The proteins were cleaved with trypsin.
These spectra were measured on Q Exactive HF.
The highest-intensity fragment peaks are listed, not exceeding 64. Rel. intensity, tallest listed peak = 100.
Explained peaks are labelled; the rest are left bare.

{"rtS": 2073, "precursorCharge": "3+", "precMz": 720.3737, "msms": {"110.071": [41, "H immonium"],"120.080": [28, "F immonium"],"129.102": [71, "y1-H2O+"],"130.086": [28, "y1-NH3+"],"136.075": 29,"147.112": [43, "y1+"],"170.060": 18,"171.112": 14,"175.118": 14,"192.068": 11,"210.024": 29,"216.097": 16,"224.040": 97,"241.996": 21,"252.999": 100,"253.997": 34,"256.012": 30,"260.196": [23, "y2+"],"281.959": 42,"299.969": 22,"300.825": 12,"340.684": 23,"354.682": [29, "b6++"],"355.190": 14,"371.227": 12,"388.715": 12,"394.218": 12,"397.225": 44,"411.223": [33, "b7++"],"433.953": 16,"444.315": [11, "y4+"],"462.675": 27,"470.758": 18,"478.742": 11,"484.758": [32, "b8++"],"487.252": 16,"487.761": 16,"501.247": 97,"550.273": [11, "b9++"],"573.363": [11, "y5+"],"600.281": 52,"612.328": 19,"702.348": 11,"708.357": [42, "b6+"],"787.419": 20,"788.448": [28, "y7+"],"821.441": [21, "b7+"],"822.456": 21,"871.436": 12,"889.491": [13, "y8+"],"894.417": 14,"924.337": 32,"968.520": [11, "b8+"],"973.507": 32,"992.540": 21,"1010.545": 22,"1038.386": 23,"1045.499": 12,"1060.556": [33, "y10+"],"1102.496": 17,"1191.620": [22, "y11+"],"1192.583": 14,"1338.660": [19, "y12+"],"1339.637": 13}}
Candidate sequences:
1. KSAHFHIFMGNTSQEALLK: 0.99
Mods: none
Chemical formula: C97H151N27O27S
Backbone bonds with an ion: 10 of 18